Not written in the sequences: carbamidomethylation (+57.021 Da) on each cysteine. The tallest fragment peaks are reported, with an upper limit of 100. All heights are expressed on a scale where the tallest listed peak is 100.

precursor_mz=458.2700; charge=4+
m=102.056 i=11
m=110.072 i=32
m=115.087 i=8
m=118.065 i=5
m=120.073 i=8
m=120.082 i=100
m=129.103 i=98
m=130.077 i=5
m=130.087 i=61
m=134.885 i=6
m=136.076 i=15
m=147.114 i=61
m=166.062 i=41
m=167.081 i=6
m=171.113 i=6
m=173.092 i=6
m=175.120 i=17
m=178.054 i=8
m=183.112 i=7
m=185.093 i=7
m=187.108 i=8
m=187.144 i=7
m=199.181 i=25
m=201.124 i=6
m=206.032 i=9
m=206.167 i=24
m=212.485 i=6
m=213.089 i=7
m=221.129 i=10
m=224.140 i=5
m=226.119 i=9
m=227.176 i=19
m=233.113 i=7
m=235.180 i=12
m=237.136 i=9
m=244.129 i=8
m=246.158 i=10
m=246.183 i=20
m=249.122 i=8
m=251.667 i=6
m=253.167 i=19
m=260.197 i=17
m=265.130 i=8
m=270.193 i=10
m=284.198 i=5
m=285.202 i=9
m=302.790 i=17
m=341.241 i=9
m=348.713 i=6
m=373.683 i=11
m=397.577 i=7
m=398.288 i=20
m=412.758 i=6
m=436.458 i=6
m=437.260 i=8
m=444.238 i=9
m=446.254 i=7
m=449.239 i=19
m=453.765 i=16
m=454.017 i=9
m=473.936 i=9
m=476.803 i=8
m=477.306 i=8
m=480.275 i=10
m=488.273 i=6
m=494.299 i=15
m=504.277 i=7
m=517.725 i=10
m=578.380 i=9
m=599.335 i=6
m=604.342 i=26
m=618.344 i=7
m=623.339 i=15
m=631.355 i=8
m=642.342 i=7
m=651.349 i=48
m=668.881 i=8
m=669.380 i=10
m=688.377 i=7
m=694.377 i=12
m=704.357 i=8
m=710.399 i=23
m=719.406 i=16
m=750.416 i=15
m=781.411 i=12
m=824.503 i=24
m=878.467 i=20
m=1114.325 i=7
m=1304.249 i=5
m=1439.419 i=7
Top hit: IRKPTLDKPSAETFVK
Estimated confidence: very high
Modifications: none | Formula: C83H140N22O24 | Theoretical neutral mass: 1829.0411 Da | Intensity explained: 47% | Cleavages seen: 11 of 15 | Protein match: Very-long-chain 3-oxoacyl-CoA reductase (Hsd17b12, Q6P7R8) | Residues: 242-257
Fragment ions: 102.056 Imm-E; 120.082 Imm-F; 129.103 y1-H2O; 130.087 y1-NH3; 147.114 y1; 246.183 y2; 253.167 b2-NH3; 270.193 b2; 398.288 b3; 412.758 b7 2+; 446.254 b12 3+; 453.765 precursor-H2O 4+; 454.017 precursor-NH3 4+; 476.803 b8 2+; 477.306 b8 2+ 13C; 494.299 y4; 578.380 b5-H2O; 623.339 y5; 668.881 b12 2+; 669.380 b12 2+ 13C; 694.377 y6; 710.399 b13-H2O 2+; 719.406 b13 2+; 781.411 y7; 824.503 b7; 878.467 y8

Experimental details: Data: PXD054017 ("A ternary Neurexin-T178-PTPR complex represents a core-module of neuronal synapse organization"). The study covers Mus musculus and Rattus norvegicus. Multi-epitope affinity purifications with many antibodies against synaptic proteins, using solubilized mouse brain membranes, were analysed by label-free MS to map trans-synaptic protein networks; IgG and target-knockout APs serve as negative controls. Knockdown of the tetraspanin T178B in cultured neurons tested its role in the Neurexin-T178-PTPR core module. Enzyme used for proteolysis: trypsin. MS/MS fragmentation: HCD.